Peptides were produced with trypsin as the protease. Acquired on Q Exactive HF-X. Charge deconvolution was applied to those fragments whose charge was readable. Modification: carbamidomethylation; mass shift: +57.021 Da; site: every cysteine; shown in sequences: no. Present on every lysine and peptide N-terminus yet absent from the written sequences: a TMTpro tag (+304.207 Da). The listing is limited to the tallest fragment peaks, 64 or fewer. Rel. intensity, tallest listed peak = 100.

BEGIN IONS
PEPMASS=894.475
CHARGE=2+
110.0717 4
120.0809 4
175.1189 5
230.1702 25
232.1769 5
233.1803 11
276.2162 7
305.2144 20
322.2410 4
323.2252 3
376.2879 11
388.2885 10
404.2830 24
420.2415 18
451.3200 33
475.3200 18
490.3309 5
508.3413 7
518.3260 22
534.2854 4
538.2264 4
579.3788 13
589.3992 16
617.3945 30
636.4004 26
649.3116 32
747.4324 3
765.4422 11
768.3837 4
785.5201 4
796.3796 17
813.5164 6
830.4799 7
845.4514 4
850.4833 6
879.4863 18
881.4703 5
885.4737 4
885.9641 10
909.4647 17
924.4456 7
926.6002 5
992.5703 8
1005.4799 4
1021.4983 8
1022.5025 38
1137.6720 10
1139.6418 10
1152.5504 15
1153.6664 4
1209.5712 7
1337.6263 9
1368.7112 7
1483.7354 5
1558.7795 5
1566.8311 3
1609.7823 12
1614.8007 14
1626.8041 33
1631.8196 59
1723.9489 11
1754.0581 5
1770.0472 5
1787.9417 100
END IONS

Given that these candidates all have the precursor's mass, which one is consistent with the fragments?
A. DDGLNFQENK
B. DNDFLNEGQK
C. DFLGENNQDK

B, namely DNDFLNEGQK.

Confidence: 0.99
Fragment assignments: 120.0809 is Imm-F, 305.2144 is cleaved tag, 420.2415 is b1, 451.3200 is y1, 534.2854 is b2, 579.3788 is y2, 636.4004 is y3, 649.3116 is b3, 747.4324 is y4-H2O, 765.4422 is y4, 768.3837 is a4, 796.3796 is b4, 879.4863 is y5, 881.4703 is a5, 885.4737 is prec-H2O(2+), 885.9641 is prec-NH3(2+), 909.4647 is b5, 992.5703 is y6, 1139.6418 is y7, 1152.5504 is b7, 1209.5712 is b8, 1337.6263 is b9, 1368.7112 is y9, 1787.9417 is prec